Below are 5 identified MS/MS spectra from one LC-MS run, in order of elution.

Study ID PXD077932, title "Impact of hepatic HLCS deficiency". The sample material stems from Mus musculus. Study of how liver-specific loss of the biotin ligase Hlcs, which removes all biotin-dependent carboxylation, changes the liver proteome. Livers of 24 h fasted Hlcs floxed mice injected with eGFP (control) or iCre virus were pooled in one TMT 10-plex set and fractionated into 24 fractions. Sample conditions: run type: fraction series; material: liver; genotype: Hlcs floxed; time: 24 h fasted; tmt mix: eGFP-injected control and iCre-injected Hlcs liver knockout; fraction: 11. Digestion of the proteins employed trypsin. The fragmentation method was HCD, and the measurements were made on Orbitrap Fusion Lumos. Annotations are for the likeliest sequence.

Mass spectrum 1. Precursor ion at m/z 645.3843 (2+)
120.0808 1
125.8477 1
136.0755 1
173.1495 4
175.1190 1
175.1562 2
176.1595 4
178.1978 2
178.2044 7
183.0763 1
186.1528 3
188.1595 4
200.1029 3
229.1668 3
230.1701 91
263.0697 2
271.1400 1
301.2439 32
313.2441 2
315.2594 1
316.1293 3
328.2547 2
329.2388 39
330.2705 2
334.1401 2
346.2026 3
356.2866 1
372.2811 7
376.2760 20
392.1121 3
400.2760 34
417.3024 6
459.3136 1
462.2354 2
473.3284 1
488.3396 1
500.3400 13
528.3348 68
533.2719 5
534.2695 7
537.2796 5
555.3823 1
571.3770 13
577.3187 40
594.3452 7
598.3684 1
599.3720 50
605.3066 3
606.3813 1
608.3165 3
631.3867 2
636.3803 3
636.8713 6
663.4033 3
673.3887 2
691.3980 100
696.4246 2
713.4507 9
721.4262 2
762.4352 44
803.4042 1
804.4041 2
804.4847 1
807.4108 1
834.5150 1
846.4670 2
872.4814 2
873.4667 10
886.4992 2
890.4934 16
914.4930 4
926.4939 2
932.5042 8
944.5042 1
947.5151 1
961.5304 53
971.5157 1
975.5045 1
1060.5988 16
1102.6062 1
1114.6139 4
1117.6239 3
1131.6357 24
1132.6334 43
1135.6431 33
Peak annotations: {"y1": 376.28, "y2": 594.35, "y3": 691.40, "y4": 762.44, "y5": 890.49, "y6": 961.53, "b1": 329.24, "b2": 400.28, "b3": 528.33, "b4": 599.37, "b5": 696.42, "b6": 914.49, "y2-NH3": 577.32, "y3-H2O": 673.39, "y5-NH3": 873.47, "y6-NH3": 944.50, "a1": 301.24, "a2": 372.28, "a3": 500.34, "a4": 571.38, "a6": 886.50, "parent-H2O++": 636.38, "parent-NH3++": 636.87, "AQ internal": 200.10, "AQA internal": 271.14, "PW[+31.9898] internal": 316.13, "tag ion": 230.17}
Proposed sequence: [+229.1629]-VAQAPW[+31.9898]K[+229.1629], fairly confident

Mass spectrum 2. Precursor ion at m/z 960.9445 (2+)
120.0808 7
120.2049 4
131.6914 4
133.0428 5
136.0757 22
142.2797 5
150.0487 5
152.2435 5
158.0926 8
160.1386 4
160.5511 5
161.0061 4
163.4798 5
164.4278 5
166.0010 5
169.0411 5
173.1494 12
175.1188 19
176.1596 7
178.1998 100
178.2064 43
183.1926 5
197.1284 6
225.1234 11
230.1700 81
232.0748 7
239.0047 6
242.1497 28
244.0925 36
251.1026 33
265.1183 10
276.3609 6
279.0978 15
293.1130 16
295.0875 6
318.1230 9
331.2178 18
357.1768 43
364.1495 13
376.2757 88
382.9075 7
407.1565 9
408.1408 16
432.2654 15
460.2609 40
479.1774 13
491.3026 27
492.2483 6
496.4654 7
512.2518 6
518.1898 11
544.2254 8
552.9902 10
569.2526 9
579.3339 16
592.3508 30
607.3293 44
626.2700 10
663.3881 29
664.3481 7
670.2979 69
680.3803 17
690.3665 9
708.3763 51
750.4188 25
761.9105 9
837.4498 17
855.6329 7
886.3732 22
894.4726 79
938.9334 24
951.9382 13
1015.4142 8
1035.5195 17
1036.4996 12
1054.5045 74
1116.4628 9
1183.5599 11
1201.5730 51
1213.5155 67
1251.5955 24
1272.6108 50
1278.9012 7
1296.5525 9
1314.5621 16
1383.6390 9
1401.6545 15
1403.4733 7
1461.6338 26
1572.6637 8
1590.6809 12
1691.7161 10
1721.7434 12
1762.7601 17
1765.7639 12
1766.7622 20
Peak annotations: {"y1": 175.12, "y4": 569.25, "y5": 670.30, "y7": 886.37, "y8": 1015.41, "y9": 1116.46, "y10": 1213.52, "y11": 1314.56, "y12": 1461.63, "y13": 1590.68, "b1": 331.22, "b2": 460.26, "b3": 607.33, "b4": 708.38, "b7": 1035.52, "b9": 1251.60, "y1-NH3": 158.09, "y2-NH3": 318.12, "y11-H2O": 1296.55, "y13-H2O": 1572.66, "b4-H2O": 690.37, "a2": 432.27, "a3": 579.33, "a4": 680.38, "parent-H2O++": 951.94, "PTETD internal": 544.23, "imm. F": 120.08, "imm. C(cam)": 133.04, "imm. Y": 136.08, "tag ion": 230.17}
Proposed sequence: [+229.1629]-TEFTPTETDTYAC[+57.0215]R, confident

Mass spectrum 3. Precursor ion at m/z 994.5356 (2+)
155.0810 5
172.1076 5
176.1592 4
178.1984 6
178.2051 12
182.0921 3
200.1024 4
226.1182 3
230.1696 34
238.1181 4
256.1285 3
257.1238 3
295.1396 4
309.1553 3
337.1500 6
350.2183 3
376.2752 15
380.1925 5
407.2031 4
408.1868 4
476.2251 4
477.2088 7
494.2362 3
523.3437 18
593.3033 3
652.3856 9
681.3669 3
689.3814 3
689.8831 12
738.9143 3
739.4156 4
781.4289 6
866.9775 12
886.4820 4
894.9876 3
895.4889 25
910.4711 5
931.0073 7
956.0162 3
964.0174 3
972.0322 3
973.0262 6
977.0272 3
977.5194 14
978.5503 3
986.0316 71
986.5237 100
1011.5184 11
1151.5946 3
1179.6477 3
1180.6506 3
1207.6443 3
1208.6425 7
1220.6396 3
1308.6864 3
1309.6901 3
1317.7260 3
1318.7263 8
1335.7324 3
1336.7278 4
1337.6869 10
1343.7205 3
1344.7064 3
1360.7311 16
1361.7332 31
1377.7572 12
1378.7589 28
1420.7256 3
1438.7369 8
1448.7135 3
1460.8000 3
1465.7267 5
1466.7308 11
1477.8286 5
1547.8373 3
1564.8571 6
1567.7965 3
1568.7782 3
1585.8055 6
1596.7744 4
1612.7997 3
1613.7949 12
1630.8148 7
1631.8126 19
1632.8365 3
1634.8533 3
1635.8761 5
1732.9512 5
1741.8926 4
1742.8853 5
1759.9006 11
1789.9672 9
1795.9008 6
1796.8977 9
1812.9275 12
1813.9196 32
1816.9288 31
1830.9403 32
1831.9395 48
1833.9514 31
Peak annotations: {"y1": 376.28, "y2": 523.34, "y3": 652.39, "y4": 781.43, "y5": 910.47, "y6": 1011.52, "y9": 1377.76, "y9++": 689.38, "y10++": 738.91, "y14++": 894.99, "b2": 200.10, "b3": 257.12, "b12": 1207.64, "b14": 1465.73, "b15": 1612.80, "y9-NH3": 1360.73, "y14-NH3++": 886.48, "b2-H2O": 182.09, "b4-NH3": 337.15, "b5-H2O": 407.20, "b5-NH3": 408.19, "b6-H2O": 494.24, "b7-H2O": 593.30, "a2": 172.11, "a12": 1179.65, "AGP internal": 226.12, "PAS-H2O internal": 238.12, "PAS internal": 256.13, "tag ion": 230.17, "y10++ isotope": 739.42, "a12 isotope": 1180.65}
Proposed sequence: QAGPASVPLRTEEEFK[+229.1629], confident

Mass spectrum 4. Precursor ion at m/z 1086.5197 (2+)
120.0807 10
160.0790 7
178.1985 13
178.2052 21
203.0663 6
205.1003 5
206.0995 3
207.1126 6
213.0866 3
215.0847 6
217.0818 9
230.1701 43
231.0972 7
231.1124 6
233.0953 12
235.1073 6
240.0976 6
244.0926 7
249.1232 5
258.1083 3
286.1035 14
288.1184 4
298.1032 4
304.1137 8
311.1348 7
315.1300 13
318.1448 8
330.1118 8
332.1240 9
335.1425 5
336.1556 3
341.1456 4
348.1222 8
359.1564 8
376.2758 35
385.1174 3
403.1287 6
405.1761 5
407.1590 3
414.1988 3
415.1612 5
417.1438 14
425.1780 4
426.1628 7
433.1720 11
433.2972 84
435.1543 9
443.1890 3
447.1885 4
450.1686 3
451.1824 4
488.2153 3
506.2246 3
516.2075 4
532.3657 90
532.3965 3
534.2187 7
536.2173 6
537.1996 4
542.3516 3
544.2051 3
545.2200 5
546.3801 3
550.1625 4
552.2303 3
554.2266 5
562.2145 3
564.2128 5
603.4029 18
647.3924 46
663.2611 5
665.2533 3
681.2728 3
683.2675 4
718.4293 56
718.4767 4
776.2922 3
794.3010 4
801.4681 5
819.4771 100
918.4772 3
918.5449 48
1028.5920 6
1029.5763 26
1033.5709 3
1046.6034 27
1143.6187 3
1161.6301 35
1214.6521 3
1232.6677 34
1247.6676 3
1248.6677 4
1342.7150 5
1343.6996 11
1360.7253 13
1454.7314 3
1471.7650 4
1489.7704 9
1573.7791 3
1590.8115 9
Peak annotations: {"y1": 376.28, "y2": 433.30, "y3": 532.37, "y4": 647.39, "y5": 718.43, "y6": 819.48, "y7": 918.54, "y8": 1046.60, "y9": 1161.63, "y10": 1232.67, "y11": 1360.73, "y12": 1489.77, "y13": 1590.81, "b2": 233.10, "b3": 348.12, "b4": 435.15, "b6": 683.27, "y6-H2O": 801.47, "y8-H2O": 1028.59, "y8-NH3": 1029.58, "y9-H2O": 1143.62, "y10-H2O": 1214.65, "y11-H2O": 1342.72, "y11-NH3": 1343.70, "y12-H2O": 1471.77, "y13-NH3": 1573.78, "b2-H2O": 215.08, "b3-H2O": 330.11, "b4-H2O": 417.14, "b5-H2O": 564.21, "b6-H2O": 665.25, "b7-H2O": 794.30, "a2": 205.10, "a4": 407.16, "DS internal": 203.07, "SF-CO internal": 207.11, "TE-H2O internal": 213.09, "TD internal": 217.08, "TE internal": 231.10, "FT-H2O internal": 231.11, "SF internal": 235.11, "EQ-H2O internal": 240.10, "DQ internal": 244.09, "FT internal": 249.12, "EQ internal": 258.11, "TDS-H2O internal": 286.10, "TAD internal": 288.12, "TDS internal": 304.11, "QAD internal": 315.13, "SFT-H2O internal": 318.14, "SFT internal": 336.16, "TEQ-H2O internal": 341.15, "TEQ internal": 359.16, "ADQV internal": 414.20, "QADQ internal": 443.19, "TDSF internal": 451.18, "FTEQ internal": 506.22, "imm. F": 120.08, "tag ion": 230.17}
Proposed sequence: MTDSFTEQADQVTADVGK[+229.1629], confident

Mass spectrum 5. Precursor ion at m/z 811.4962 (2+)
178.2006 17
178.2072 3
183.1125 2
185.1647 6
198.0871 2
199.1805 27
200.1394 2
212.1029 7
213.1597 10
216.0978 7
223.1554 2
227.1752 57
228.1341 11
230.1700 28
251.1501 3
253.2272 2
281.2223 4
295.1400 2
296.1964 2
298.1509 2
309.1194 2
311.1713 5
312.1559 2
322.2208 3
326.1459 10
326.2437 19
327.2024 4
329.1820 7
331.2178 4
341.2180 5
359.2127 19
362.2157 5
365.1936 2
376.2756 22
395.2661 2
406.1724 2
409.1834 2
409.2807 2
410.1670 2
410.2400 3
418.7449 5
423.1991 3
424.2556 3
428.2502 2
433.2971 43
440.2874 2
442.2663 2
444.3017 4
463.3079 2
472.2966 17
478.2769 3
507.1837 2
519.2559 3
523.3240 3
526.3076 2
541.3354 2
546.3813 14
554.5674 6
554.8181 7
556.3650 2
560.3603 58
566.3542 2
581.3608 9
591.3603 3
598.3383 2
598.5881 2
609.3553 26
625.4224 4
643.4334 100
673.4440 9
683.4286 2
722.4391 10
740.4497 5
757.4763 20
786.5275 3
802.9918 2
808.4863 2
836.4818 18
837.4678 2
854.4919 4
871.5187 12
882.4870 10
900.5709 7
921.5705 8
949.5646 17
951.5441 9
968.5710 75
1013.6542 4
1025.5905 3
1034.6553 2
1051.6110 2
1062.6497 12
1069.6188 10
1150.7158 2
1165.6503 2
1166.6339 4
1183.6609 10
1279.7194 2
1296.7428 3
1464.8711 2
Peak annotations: {"y1": 376.28, "y2": 433.30, "y3": 546.38, "y4": 643.43, "y5": 757.48, "y6": 871.52, "y7": 968.57, "y8": 1069.62, "y9": 1183.66, "y10": 1296.74, "b2": 227.18, "b3": 326.24, "y4-H2O": 625.42, "y5-NH3": 740.45, "y6-NH3": 854.49, "y7-NH3": 951.54, "y8-H2O": 1051.61, "y8-H2O++": 526.31, "y9-H2O": 1165.65, "y9-NH3": 1166.63, "y10-NH3": 1279.72, "a2": 199.18, "LV-CO internal": 185.16, "NT-H2O internal": 198.09, "LN-CO internal": 200.14, "PN internal": 212.10, "LV internal": 213.16, "NT internal": 216.10, "LN internal": 228.13, "LNT-H2O internal": 311.17, "PNN internal": 326.15, "VLN internal": 327.20, "LNT internal": 329.18, "PNNP internal": 423.20, "VLNT internal": 428.25, "LVLN internal": 440.29, "tag ion": 230.17}
Proposed sequence: ILVLNTPNNPLGK[+229.1629], confident